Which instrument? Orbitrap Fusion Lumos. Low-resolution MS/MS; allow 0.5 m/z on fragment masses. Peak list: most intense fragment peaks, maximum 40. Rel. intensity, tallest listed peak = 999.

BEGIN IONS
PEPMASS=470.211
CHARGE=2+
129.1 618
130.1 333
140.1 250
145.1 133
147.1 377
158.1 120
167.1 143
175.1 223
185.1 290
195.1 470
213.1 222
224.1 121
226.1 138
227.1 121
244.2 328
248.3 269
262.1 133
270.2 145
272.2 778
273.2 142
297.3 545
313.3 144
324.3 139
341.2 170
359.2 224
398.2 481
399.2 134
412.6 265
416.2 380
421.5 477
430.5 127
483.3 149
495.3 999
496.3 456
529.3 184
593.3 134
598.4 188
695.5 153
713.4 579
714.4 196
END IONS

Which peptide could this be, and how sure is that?
KDS[+79.9663]LGPDK
Confidence in the match: firm, 99%

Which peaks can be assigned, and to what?
y1-18 129.1, y1 147.1, b2-18 226.1, b2 244.2, y2 262.1, b3-98 313.3, y3-18 341.2, y3 359.2, y4 416.2, p-98^2+ 421.5, b5-98 483.3, y5 529.3, y6-98 598.4, y7-98 713.4, y7-98 isotope 714.4

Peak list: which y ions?
y1, y2, y3, y4 and y5.